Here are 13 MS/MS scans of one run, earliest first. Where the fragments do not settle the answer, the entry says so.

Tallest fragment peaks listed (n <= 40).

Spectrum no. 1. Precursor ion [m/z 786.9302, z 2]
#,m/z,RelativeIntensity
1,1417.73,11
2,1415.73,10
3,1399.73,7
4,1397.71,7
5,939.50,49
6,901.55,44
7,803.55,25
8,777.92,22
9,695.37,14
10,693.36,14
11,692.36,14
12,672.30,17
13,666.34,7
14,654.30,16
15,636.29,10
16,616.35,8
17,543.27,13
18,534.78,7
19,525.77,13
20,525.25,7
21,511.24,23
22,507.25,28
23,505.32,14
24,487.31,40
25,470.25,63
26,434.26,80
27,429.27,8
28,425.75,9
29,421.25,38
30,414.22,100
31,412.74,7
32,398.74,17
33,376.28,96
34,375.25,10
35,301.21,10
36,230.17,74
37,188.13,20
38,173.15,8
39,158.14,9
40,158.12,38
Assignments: y1+ = 376.28 | y2+ = 505.32 | y3+ = 672.30 | b1+ = 301.21 | b2+ = 429.27 | b4+ = 901.55 | b5++ = 534.78 | y2-H2O+ = 487.31 | y3-H2O+ = 654.30 | b5-H2O++ = 525.77 | precursor-H2O++ = 777.92 | intact tag = 230.17
Interpretation: [TMT6plex]-AQK[TMT6plex]DEEK[TMT6plex] + a calcium ion in place of two protons (+37.947 Da) (site open)
Probability correct: 90%
Protein's organism: Mus musculus

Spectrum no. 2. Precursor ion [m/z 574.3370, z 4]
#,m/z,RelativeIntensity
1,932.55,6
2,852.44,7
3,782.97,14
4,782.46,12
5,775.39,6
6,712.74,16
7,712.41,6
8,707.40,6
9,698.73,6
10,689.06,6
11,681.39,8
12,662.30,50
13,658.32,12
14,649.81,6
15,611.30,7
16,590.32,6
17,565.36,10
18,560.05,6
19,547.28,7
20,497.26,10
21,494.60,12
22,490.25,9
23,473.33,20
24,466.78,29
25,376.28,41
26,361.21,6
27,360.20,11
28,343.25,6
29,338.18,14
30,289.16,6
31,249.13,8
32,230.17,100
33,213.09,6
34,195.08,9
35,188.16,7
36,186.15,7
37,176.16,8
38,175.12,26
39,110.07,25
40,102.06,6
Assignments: y1+ = 376.28 | y2+ = 473.33 | y7++ = 681.39 | b4+ = 932.55 | b4++ = 466.78 | immonium E = 102.06 | intact tag = 230.17
Interpretation: [TMT6plex]-TK[TMT6plex]EDEWK[TMT6plex]DTPK[TMT6plex] picked at isotope +1
Probability correct: 55%

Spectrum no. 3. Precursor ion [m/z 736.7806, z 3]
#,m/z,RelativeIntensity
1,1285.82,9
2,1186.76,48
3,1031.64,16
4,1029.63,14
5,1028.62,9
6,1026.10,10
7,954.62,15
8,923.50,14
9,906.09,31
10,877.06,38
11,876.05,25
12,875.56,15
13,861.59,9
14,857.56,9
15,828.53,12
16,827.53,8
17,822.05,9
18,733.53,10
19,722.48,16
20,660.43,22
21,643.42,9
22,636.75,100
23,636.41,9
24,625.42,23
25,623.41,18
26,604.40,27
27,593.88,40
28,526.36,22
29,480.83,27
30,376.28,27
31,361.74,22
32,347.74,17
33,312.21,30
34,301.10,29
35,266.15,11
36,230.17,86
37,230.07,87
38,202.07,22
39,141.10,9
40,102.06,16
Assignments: y1+ = 376.28 | y2+ = 733.53 | y3+ = 861.59 | y4++ = 480.83 | y6+ = 1186.76 | y6++ = 593.88 | y7+ = 1285.82 | y7++ = 643.42 | b6+ = 923.50 | immonium E = 102.06 | intact tag = 230.17
Interpretation: [TMT6plex]-EAPPAK[Succinyl]VPEVQK[TMT6plex]K[TMT6plex]
Probability correct: 80%

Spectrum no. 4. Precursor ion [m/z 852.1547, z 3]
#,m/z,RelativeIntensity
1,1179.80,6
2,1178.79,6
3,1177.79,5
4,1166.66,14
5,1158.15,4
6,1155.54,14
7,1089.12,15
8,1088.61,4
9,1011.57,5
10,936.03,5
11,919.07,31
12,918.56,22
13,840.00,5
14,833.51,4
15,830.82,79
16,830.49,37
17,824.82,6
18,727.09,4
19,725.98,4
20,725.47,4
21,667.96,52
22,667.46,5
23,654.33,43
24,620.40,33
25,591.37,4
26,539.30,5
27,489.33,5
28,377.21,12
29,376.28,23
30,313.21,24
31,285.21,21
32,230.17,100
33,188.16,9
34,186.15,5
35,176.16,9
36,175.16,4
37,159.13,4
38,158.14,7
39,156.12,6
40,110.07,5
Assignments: y1+ = 376.28 | y3+ = 620.40 | y4++ = 489.33 | y5++ = 667.96 | y6++ = 725.47 | y8++ = 833.51 | y10++ = 918.56 | y13++ = 1089.12 | b1+ = 377.21 | b3-CH4SO+ = 539.30 | b4-CH4SO+ = 654.33 | b9-CH4SO+ = 1155.54 | precursor-CH4SO+++ = 830.49 | intact tag = 230.17 | y6++ 13C = 725.98 | precursor-CH4SO+++ 13C = 830.82 | y10++ 13C = 919.07
Interpretation: [TMT6plex]-M[Oxidation]PEDGLSEDK[TMT6plex]K[TMT6plex]PFK[TMT6plex] picked at isotope +1
Probability correct: 99%
Mods: a TMT 6/10/11-plex tag on the N-terminus, oxidation on M1, a TMT 6/10/11-plex tag on K10, a TMT 6/10/11-plex tag on K11 and a TMT 6/10/11-plex tag on K14
Protein's organism: Mus musculus

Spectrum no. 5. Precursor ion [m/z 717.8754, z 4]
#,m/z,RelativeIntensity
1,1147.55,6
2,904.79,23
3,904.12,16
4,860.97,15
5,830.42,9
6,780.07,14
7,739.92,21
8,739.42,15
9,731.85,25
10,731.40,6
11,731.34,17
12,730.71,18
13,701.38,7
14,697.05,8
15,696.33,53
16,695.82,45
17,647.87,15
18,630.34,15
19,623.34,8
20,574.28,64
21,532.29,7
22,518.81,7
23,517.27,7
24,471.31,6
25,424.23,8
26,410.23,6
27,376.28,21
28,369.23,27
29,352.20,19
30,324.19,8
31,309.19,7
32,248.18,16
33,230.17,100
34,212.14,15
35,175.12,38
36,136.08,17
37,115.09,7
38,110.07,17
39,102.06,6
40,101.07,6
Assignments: y1+ = 175.12 | y3+ = 369.23 | y4+ = 532.29 | y6++ = 518.81 | y10++ = 739.42 | y12++ = 860.97 | b4++ = 324.19 | b6++ = 424.23 | b9+ = 1147.55 | b9++ = 574.28 | b11++ = 695.82 | b12++ = 731.34 | y3-NH3+ = 352.20 | b4-NH3+ = 630.34 | b5-NH3+ = 701.38 | b6-NH3+ = 830.42 | immonium Q = 101.07 | immonium E = 102.06 | immonium Y = 136.08 | intact tag = 230.17 | b11++ 13C = 696.33 | b12++ 13C = 731.85 | y10++ 13C = 739.92
Interpretation: [TMT6plex]-SSSRAEANDQDAIQEK[TMT6plex]FYPPR picked at isotope +1
Probability correct: 90%
Mods: a TMT 6/10/11-plex tag on the N-terminus and a TMT 6/10/11-plex tag on K16
Protein's organism: Mus musculus

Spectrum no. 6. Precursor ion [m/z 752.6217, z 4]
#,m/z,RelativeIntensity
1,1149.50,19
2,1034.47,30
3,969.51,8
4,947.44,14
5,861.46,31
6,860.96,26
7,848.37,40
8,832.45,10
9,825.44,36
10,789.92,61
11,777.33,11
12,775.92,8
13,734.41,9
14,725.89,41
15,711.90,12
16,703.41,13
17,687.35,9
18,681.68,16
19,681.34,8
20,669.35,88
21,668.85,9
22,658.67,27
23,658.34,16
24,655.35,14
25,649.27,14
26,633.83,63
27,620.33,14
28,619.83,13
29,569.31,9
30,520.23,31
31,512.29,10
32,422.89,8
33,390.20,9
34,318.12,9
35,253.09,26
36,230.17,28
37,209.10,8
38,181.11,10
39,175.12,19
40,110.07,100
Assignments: y1+ = 175.12 | y4+ = 520.23 | y5+ = 649.27 | y6+ = 777.33 | y7+ = 848.37 | y8+ = 947.44 | y9+ = 1034.47 | y10+ = 1149.50 | b1+ = 390.20 | b4++ = 512.29 | b5++ = 569.31 | b6++ = 633.83 | b7++ = 669.35 | b8++ = 725.89 | b9++ = 789.92 | b10++ = 825.44 | b11++ = 860.96 | b13+++ = 658.34 | b14+++ = 687.35 | y2-NH3+ = 318.12 | int. AH-CO = 181.11 | int. AH = 209.10 | int. HD = 253.09 | immonium H = 110.07 | intact tag = 230.17 | b13+++ 13C = 658.67 | b11++ 13C = 861.46
Interpretation: [TMT6plex]-C[Carbamidomethyl]FEK[TMT6plex]NEAIQAAHDSVAQEGQC[Carbamidomethyl]R picked at isotope +1
Probability correct: 99%
Mods: a TMT 6/10/11-plex tag on the N-terminus, carbamidomethylation on C1, a TMT 6/10/11-plex tag on K4 and carbamidomethylation on C21
Protein's organism: Mus musculus

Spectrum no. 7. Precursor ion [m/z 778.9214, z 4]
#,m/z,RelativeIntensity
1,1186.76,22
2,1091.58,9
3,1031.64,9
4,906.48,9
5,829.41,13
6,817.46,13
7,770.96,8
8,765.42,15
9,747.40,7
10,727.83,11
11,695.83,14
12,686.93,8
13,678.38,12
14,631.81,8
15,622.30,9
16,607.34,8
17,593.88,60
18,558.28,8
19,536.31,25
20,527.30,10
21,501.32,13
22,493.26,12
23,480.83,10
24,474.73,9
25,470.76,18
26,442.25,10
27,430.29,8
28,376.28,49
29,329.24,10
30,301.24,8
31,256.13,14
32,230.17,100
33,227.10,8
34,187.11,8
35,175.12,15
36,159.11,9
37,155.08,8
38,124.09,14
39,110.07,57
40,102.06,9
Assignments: y1+ = 376.28 | y4++ = 480.83 | y6+ = 1186.76 | y6++ = 593.88 | y8++ = 686.93 | b5+ = 829.41 | b10++ = 727.83 | b3-CH4SO+ = 607.34 | b4-CH4SO+ = 678.38 | b5-CH4SO+ = 765.42 | b6-H2O++ = 474.73 | immonium E = 102.06 | immonium H = 110.07 | intact tag = 230.17
Interpretation: [TMT6plex]-M[Oxidation]FFASHTEEEVSVSVPEVQK[TMT6plex]K[TMT6plex] picked at isotope +1
Probability correct: 80%

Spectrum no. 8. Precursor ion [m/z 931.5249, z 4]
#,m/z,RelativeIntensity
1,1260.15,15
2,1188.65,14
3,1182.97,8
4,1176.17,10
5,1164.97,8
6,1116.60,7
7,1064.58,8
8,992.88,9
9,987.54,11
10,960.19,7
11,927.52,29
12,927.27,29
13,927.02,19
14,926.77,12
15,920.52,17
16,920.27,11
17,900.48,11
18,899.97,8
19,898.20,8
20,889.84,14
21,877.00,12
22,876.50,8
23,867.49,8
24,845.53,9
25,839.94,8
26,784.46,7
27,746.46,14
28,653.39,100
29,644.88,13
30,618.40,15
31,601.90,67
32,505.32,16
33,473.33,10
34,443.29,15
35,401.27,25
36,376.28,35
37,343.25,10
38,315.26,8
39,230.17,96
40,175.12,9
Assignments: y1+ = 376.28 | y2+ = 505.32 | y3+ = 618.40 | y4+ = 746.46 | y5+ = 845.53 | y6++ = 601.90 | y11++ = 876.50 | b2+ = 443.29 | b6+ = 867.49 | b18++ = 1260.15 | precursor-NH3++++ = 926.77 | intact tag = 230.17 | y11++ 13C = 877.00 | precursor-NH3++++ 13C = 927.02 | precursor-NH3++++ 13C2 = 927.27 | precursor-NH3++++ 13C3 = 927.52
Interpretation: [TMT6plex]-GRPTPEITWSK[TMT6plex]EEGEFTDK[TMT6plex]VQIEK[TMT6plex] picked at isotope +2
Probability correct: 90%
Mods: a TMT 6/10/11-plex tag on the N-terminus, a TMT 6/10/11-plex tag on K11, a TMT 6/10/11-plex tag on K19 and a TMT 6/10/11-plex tag on K24
Protein's organism: Mus musculus

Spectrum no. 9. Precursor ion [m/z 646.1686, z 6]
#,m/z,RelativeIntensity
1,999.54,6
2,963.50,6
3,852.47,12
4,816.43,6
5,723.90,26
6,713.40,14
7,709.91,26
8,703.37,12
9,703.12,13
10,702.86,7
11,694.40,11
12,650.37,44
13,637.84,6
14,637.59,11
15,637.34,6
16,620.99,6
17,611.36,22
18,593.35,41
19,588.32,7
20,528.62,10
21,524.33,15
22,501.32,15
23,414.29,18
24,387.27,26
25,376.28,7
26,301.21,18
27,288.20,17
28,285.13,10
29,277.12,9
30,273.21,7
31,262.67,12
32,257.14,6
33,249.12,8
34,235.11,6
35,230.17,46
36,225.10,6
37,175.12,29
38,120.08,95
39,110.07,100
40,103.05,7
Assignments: y1+ = 175.12 | y2+ = 288.20 | y3+ = 387.27 | y4+ = 524.33 | y4++ = 262.67 | y5+ = 611.36 | b1+ = 301.21 | b2+ = 414.29 | b3+ = 501.32 | b5+ = 713.40 | b7++ = 593.35 | b8++ = 650.37 | b9++ = 723.90 | b10+++ = 528.62 | y6-CH4SO+ = 694.40 | y8-CH4SO+ = 852.47 | y9-CH4SO+ = 999.54 | a1+ = 273.21 | int. SH = 225.10 | int. FE-CO = 249.12 | int. FH-CO = 257.14 | int. FE = 277.12 | int. FH = 285.13 | int. DK[TMT6plex]D = 588.32 | immonium H = 110.07 | immonium F = 120.08 | intact tag = 230.17
Interpretation: [TMT6plex]-AISPDK[TMT6plex]DNFHFEVK[TMT6plex]DDFDFGTM[Oxidation]SHVIR picked at isotope +1
Probability correct: 80%
Close rivals: [TMT6plex]-AISPDK[TMT6plex]DNFH[Oxidation]FEVK[TMT6plex]DDFDFGTMSHVIR picked at isotope +1, 15%
Same sequence; the site is what is uncertain.
Protein's organism: Mus musculus

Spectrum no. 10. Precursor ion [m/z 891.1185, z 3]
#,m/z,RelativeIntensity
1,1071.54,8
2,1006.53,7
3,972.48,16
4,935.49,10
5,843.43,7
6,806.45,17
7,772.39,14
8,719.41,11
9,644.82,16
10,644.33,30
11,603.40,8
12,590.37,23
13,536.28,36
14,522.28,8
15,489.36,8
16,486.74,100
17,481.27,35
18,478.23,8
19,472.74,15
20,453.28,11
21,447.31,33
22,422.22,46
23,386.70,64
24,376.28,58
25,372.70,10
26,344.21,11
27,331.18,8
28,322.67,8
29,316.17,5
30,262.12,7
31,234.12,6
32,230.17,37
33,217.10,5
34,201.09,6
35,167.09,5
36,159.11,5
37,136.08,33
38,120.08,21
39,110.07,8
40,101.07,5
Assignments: y1+ = 376.28 | y2+ = 447.31 | y3+ = 590.37 | y4+ = 719.41 | y5+ = 806.45 | y6+ = 935.49 | y7+ = 1006.53 | b1+ = 344.21 | b2+ = 481.27 | b3+ = 644.33 | b3++ = 322.67 | b4+ = 772.39 | b4++ = 386.70 | b5+ = 843.43 | b5++ = 422.22 | b6+ = 972.48 | b6++ = 486.74 | b7+ = 1071.54 | b7++ = 536.28 | b6-NH3++ = 478.23 | a2+ = 453.28 | int. AE = 201.09 | int. NF-CO = 234.12 | int. NF = 262.12 | immonium Q = 101.07 | immonium H = 110.07 | immonium F = 120.08 | immonium Y = 136.08 | intact tag = 230.17
Interpretation: [TMT6plex]-NHYQAEVFSVNFAESEE[Methyl]AK[TMT6plex]
Probability correct: 90%
Mods: a TMT 6/10/11-plex tag on the N-terminus, methylation on E17 and a TMT 6/10/11-plex tag on K19
Error: +0.2 ppm

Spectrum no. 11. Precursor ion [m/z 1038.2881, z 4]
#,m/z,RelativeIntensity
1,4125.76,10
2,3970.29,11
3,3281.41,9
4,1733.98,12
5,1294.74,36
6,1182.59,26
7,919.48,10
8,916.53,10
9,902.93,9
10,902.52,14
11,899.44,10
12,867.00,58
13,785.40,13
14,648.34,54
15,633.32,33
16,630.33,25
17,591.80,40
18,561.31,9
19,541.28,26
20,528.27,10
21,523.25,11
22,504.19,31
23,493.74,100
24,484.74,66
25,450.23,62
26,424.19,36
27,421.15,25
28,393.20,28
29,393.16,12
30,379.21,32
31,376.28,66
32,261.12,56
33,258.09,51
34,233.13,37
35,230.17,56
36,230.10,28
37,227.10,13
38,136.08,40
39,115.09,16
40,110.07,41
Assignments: y1+ = 376.28 | y7+ = 1294.74 | y11++ = 867.00 | y12++ = 902.52 | b3+ = 561.31 | b4+ = 648.34 | b5+ = 785.40 | b5++ = 393.20 | b6+ = 899.44 | b6++ = 450.23 | b7++ = 493.74 | b4-H2O+ = 630.33 | b7-H2O++ = 484.74 | b8-H2O++ = 541.28 | b9-H2O+ = 1182.59 | b9-H2O++ = 591.80 | b14-H2O++ = 902.93 | int. PE = 227.10 | int. PC[Carbamidomethyl]-CO = 230.10 | int. PY-CO = 233.13 | int. PC[Carbamidomethyl] = 258.09 | int. PY = 261.12 | int. PC[Carbamidomethyl]Y = 421.15 | int. PYY = 424.19 | int. PYYV = 523.25 | immonium H = 110.07 | immonium Y = 136.08 | intact tag = 230.17
Interpretation: [TMT6plex]-ETTSHNSLTTPC[Carbamidomethyl]YTPYYVAPEVLGPEK[TMT6plex]YDK[TMT6plex] picked at isotope +2
Probability correct: 90%
Mods: a TMT 6/10/11-plex tag on the N-terminus, carbamidomethylation on C12, a TMT 6/10/11-plex tag on K27 and a TMT 6/10/11-plex tag on K30
Protein's organism: Mus musculus

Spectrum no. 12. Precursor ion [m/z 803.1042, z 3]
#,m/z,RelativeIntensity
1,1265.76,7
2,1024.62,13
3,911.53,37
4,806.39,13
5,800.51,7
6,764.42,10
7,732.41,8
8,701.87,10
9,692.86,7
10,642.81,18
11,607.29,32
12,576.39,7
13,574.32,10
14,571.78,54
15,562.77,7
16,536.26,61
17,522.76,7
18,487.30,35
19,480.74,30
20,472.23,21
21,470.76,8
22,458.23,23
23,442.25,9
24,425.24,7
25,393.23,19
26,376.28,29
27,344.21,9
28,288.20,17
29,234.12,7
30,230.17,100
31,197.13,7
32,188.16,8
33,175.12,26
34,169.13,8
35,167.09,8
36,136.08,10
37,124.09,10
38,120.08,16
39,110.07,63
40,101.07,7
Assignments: y1+ = 175.12 | y4+ = 487.30 | y8+ = 911.53 | y9+ = 1024.62 | y12+ = 1265.76 | b1+ = 344.21 | b5+ = 806.39 | b6++ = 472.23 | b7++ = 536.26 | b8++ = 571.78 | b9++ = 607.29 | b10++ = 642.81 | b8-H2O++ = 562.77 | int. PV-CO = 169.13 | int. PV = 197.13 | int. PVLD = 425.24 | immonium Q = 101.07 | immonium H = 110.07 | immonium Y = 136.08 | intact tag = 230.17
Interpretation: [TMT6plex]-NYP[Oxidation]EGHQAAAVLPVLDLAQR
Probability correct: 70%

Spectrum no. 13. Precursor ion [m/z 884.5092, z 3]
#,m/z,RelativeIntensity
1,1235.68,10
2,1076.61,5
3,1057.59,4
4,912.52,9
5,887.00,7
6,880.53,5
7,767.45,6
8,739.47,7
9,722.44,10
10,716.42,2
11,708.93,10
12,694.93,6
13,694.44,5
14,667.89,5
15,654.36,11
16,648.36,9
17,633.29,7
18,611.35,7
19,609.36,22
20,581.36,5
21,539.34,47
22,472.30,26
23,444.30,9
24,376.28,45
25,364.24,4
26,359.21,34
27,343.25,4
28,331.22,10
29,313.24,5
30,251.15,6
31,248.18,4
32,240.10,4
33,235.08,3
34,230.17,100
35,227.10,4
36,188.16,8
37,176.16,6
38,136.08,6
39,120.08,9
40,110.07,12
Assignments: y1+ = 376.28 | y2+ = 539.34 | y3+ = 654.36 | y4+ = 767.45 | y5+ = 880.53 | y8+ = 1235.68 | b1+ = 359.21 | b2+ = 472.30 | b3+ = 609.36 | b4+ = 722.44 | b5+ = 912.52 | b7++ = 708.93 | a1+ = 331.22 | a2+ = 444.30 | a3+ = 581.36 | a4+ = 694.44 | int. PE = 227.10 | int. IH = 251.15 | int. IHL = 364.24 | immonium H = 110.07 | immonium F = 120.08 | immonium Y = 136.08 | intact tag = 230.17
Interpretation: [TMT6plex]-EIHLW[Trp->Kynurenin]FK[TMT6plex]PEELIDYK[TMT6plex]
Probability correct: 90%
Mods: a TMT 6/10/11-plex tag on the N-terminus, oxidation to kynurenine on W5, a TMT 6/10/11-plex tag on K7 and a TMT 6/10/11-plex tag on K15
Error: +3.0 ppm

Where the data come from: This one is from Mus musculus. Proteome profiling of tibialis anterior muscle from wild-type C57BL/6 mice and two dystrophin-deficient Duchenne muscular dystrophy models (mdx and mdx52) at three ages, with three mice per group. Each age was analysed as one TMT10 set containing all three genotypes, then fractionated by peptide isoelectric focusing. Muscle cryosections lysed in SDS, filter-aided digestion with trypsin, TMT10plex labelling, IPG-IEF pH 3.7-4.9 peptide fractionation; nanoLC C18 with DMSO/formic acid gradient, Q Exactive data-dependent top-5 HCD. Conditions of this sample: strain: C57BL/6 background; material: tibialis anterior muscle; health: mixed: healthy and Duchenne muscular dystrophy models; time: 16 weeks of age; multiplexed genotypes: wild type, mdx, mdx52 (3 mice each); fraction: IEF fraction 72. Digestion enzyme: trypsin. Data were collected with HCD fragmentation on Q Exactive.